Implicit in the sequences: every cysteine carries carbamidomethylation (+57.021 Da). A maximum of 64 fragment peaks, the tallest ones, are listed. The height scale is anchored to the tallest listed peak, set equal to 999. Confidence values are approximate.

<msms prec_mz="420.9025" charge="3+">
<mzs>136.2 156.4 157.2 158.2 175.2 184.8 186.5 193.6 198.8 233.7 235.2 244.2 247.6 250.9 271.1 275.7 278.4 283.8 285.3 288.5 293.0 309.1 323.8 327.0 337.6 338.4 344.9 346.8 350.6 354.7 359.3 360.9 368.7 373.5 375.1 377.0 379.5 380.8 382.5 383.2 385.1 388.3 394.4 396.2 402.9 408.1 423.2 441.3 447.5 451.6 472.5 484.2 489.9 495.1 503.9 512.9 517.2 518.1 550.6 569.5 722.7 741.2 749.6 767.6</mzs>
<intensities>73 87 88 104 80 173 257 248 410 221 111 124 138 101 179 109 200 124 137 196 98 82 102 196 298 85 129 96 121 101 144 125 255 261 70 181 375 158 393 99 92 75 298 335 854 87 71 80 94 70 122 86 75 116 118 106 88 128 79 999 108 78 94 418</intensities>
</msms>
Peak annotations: y1 +R (175.2); y3 +AL (359.3); y4 +L (472.5); y5 +P (569.5); y7 +PT (767.6); b3-H3PO4 (396.2); b3-H3PO4++ (198.8); b7-H3PO4++ (402.9); b9-H3PO4++ (495.1); y1-H2O or b2++ (157.2); y5++ or a2 (285.3)
Assignment: RRT[Phospho]PTPLALR (probable)
PTMs: phosphorylation on T3
Formula: C51H94N19O16P
Monoisotopic mass: 1259.6864 Da
Mass error: -0.5 ppm
Explained intensity: 33%
Protein match: Ankyrin-1 (ANK1, P16157)
Taxon: Homo sapiens
Observed mass: 1259.686 Da
Residues the ladder does not order: R1-T3, P4-T5, A8-L9

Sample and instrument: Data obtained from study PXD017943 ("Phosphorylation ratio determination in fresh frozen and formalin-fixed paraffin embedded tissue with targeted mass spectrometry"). Sampled organism(s): Homo sapiens. Sample conditions: material: fresh frozen brain tissue; clinical group: glioblastoma multiforme. Spectra from Orbitrap Fusion Lumos. Fragment tolerance: 0.5 m/z.